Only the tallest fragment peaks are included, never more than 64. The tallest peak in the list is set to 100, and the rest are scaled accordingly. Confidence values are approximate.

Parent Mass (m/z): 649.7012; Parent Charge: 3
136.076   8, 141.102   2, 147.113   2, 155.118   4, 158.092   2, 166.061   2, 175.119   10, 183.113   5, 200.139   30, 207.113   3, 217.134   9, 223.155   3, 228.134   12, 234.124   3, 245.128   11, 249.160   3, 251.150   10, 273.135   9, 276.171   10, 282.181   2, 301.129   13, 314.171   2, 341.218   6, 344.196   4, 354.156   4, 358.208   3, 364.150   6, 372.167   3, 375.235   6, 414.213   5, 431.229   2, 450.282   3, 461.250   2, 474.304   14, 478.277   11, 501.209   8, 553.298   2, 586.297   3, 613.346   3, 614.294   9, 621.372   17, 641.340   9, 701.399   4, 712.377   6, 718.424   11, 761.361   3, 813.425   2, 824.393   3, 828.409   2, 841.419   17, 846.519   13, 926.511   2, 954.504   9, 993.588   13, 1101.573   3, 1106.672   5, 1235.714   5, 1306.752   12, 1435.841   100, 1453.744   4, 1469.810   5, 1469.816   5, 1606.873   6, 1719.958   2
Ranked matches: {"NLLHYAEIFKPFVSLR": "firm, 99%"}
Molecular formula: C94H143N23O22
Theoretical neutral mass: 1946.0778 Da
Cleavages seen: 13 of 15
Protein: Mediator of RNA polymerase II transcription subunit 18, putative (PF3D7_1213200, Q8I5S3)
Position in protein: 245-260
Taxon: Plasmodium falciparum
Observed mass: 1946.082 Da
Stretches of unproven order: N1-L2, S14-L15
Explained peaks:
136.076   8 "Y immonium", 141.102   2 "none", 147.113   2 "none", 155.118   4 "none", 158.092   2 "y1-NH3", 166.061   2 "none", 175.119   10 "y1", 183.113   5 "none", 200.139   30 "a2", 207.113   3 "none", 217.134   9 "internal PF-CO", 223.155   3 "internal LH-CO", 228.134   12 "b2", 234.124   3 "none", 245.128   11 "internal PF", 249.160   3 "none", 251.150   10 "internal LH", 273.135   9 "internal HY-CO", 276.171   10 "internal FK", 282.181   2 "none", 301.129   13 "internal HY", 314.171   2 "internal AEI", 341.218   6 "b3", 344.196   4 "internal PFV", 354.156   4 "none", 358.208   3 "y3-NH3", 364.150   6 "internal YAE", 372.167   3 "internal HYA", 375.235   6 "y3", 414.213   5 "internal LHY", 431.229   2 "internal PFVS", 450.282   3 "a4", 461.250   2 "b4-NH3", 474.304   14 "y4", 478.277   11 "b4", 501.209   8 "internal HYAE", 553.298   2 "none", 586.297   3 "none", 613.346   3 "a5", 614.294   9 "none", 621.372   17 "y5", 641.340   9 "b5", 701.399   4 "y6-NH3", 712.377   6 "b6", 718.424   11 "y6", 761.361   3 "none", 813.425   2 "a7", 824.393   3 "b7-NH3", 828.409   2 "none", 841.419   17 "b7", 846.519   13 "y7", 926.511   2 "a8", 954.504   9 "b8", 993.588   13 "y8", 1101.573   3 "b9", 1106.672   5 "y9", 1235.714   5 "y10", 1306.752   12 "y11", 1435.841   100 "none", 1453.744   4 "none", 1469.810   5 "none", 1469.816   5 "y12", 1606.873   6 "y13", 1719.958   2 "y14"

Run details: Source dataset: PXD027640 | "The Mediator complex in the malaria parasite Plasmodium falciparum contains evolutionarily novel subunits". Species sampled: Plasmodium falciparum 3D7. The study asks whether Plasmodium falciparum has a Mediator complex. It identifies interaction partners of the conserved Mediator subunit PfMed31 by co-immunoprecipitation of HA-tagged PfMed31 from parasites, followed by mass spectrometry. Only one pull-down run is deposited. Experimental condition: strain: 3D7; genotype: PfMed31 HA-tagged; treatment: bait: PfMed31-HA. Digested with trypsin. Source instrument: Q Exactive.